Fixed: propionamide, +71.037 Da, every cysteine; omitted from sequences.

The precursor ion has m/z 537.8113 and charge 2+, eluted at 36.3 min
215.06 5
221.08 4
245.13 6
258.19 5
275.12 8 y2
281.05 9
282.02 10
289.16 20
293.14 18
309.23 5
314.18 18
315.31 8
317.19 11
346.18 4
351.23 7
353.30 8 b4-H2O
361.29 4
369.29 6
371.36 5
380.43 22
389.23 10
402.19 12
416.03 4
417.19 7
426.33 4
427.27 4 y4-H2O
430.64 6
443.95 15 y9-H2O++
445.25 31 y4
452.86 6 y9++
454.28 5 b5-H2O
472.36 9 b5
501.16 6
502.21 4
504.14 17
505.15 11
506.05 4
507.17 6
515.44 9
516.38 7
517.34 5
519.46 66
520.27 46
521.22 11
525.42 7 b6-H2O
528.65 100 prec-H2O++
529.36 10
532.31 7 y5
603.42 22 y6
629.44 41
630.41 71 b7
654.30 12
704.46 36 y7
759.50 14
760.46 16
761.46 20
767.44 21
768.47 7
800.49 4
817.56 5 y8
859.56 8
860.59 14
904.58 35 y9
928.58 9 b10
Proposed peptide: AVSLTASGIQK 99%
Mods: none
Chemical formula: C46H83N13O16
Monoisotopic mass: 1073.6081 Da
Matched intensity: 40%
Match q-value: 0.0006
Source protein: Protein translocase subunit SecA 1 (secA1, Q18CN0)
Measured neutral mass: 1073.608 Da

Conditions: The origin of the sample is Clostridioides difficile 630. Experimental condition: strain: 630Δerm; material: cells; extract: cytosolic protein fraction; medium: brain heart infusion (BHI) complex medium; time: late exponential phase; internal standard: 15N-labelled cells grown on 15N-CDCM. Proteins were subjected to digestion with trypsin. Instrument: LTQ Orbitrap Velos; fragmentation: CID. Fragment m/z values are accurate only to about 0.5.